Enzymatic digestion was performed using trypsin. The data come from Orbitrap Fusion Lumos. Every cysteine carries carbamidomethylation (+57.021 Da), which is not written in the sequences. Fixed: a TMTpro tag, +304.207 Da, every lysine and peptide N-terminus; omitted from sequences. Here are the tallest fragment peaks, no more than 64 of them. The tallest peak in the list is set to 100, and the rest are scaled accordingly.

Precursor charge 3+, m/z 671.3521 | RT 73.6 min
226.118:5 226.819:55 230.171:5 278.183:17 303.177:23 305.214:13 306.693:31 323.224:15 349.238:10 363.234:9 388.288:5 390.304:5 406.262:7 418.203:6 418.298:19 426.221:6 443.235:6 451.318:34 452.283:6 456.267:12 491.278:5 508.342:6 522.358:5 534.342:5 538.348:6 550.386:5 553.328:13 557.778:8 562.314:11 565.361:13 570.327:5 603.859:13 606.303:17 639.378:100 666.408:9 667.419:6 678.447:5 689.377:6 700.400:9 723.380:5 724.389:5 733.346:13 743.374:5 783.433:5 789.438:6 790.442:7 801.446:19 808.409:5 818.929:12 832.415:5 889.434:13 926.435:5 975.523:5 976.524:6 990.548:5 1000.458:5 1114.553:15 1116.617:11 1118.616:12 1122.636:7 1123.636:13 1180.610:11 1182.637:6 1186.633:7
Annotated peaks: [(303.177, "y2+ +QR"), (418.203, "y3+ +D"), (733.346, "y6+ +TVD"), (832.415, "y7+ +V"), (889.434, "y8+ +G"), (1114.553, "y10+ +PQ"), (557.778, "y10++"), (606.303, "y11++ +P"), (452.283, "b1+ +F"), (553.328, "b2+ +T"), (700.400, "b3+ +F"), (801.446, "b4+ +T"), (1000.458, "y9-NH3+"), (783.433, "b4-H2O+"), (305.214, "whole tag")]
Likeliest peptide: FTFTPPQGVTVDDQR
Certainty: firm, 99%
Modified residues: only the fixed ones
Theoretical neutral mass: 2011.0335 Da
Error: +0.5 ppm
Matched intensity: 23%
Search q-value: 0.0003
Neutral mass: 2011.034 Da